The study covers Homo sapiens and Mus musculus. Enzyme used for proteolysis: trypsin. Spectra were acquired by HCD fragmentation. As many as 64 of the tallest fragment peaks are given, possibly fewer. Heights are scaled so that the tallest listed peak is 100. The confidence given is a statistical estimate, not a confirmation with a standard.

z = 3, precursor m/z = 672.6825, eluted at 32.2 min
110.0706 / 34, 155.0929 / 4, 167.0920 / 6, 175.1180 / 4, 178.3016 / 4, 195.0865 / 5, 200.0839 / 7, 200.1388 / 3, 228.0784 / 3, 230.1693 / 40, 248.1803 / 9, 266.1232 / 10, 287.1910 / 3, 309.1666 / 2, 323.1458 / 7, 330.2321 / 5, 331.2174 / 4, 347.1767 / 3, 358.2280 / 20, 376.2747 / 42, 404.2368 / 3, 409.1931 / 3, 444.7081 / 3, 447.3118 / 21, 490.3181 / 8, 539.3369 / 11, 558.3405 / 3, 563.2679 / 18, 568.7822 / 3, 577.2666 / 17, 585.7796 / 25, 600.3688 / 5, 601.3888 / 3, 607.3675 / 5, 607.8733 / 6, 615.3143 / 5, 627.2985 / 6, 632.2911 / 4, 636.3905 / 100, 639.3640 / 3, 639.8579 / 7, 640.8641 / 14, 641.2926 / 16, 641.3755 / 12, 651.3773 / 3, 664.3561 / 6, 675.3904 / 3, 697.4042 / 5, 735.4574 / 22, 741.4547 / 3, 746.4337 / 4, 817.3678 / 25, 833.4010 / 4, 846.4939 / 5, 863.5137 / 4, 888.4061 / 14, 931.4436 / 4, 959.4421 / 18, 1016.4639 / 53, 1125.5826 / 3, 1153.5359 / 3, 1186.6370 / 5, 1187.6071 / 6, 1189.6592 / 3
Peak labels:
- 376.2747: y1+
- 539.3369: y2+
- 636.3905: y3+
- 735.4574: y4+
- 863.5137: y5+
- 287.1910: b1+
- 358.2280: b2+
- 615.3143: b4+
- 817.3678: b6+
- 888.4061: b7+
- 959.4421: b8+
- 1016.4639: b9+
- 577.2666: b10++
- 641.2926: b11++
- 846.4939: y5-NH3+
- 632.2911: b11-H2O++
- 330.2321: a2+
- 931.4436: a8+
- 167.0920: internal-GH-CO
- 195.0865: internal-GH
- 266.1232: internal-HQ
- 323.1458: internal-GHQ
- 110.0706: immonium H
- 230.1693: tag ion
Ranking:
  (tmt)-GAPC(cam)SDAAGHQVPYK(tmt) | 0.99
Mods: a TMT 6/10/11-plex tag on the N-terminus, carbamidomethylation on C4 and a TMT 6/10/11-plex tag on K15; Intensity explained: 67%; Bond coverage: 12 of 14; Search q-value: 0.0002; Measured neutral mass: 2015.026 Da; Order not fixed by the main ion series: P3-C4, S5-D6